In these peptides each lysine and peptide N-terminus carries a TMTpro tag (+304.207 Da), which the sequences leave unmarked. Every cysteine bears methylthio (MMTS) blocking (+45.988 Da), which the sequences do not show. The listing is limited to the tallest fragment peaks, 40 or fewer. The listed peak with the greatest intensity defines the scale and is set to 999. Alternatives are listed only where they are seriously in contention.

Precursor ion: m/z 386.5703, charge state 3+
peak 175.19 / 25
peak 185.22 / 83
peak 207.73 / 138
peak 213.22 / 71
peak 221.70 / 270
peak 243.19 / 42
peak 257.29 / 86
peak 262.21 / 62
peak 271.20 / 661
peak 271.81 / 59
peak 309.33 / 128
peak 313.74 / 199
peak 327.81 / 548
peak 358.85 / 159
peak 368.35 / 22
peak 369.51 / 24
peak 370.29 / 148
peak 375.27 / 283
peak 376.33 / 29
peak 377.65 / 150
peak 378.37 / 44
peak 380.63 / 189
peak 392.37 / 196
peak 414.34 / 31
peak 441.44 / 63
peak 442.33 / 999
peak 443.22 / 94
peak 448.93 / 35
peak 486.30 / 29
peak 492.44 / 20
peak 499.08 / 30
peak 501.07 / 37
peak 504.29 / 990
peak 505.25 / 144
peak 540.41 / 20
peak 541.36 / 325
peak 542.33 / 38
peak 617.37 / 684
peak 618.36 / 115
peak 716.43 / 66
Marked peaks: y1 = 175.19 | y2 = 262.21 | y3 = 375.27 | y4 = 504.29 | y5 = 617.37 | y5++ = 309.33 | y6 = 716.43 | y6++ = 358.85 | b1 = 442.33 | b1++ = 221.70 | b2 = 541.36 | b2++ = 271.20 | b3++ = 327.81 | b4++ = 392.37 | b5++ = 448.93 | y4-H2O = 486.30 | a1 = 414.34 | p-H2O+++ = 380.63 | y3 isotope = 376.33 | b1 isotope = 443.22 | y4 isotope = 505.25 | b2 isotope = 542.33 | y5 isotope = 618.36
Peptide call: HVLEISR
Confidence in the match: 0.99
Modifications: only the fixed ones
Calculated monoisotopic mass: 1156.6889 Da
Error: +0.1 ppm
Explained intensity: 83%
Backbone bonds with an ion: 6 of 6
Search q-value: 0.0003
Protein match: Lipopolysaccharide-responsive and beige-like anchor protein (LRBA, P50851)
Taxon: Homo sapiens
Neutral mass: 1156.689 Da

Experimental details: Sample species: Homo sapiens. enzyme=trypsin. Fragmentation by CID; spectra measured on Orbitrap Fusion Lumos. MS2 resolution: low (0.5 m/z tolerance).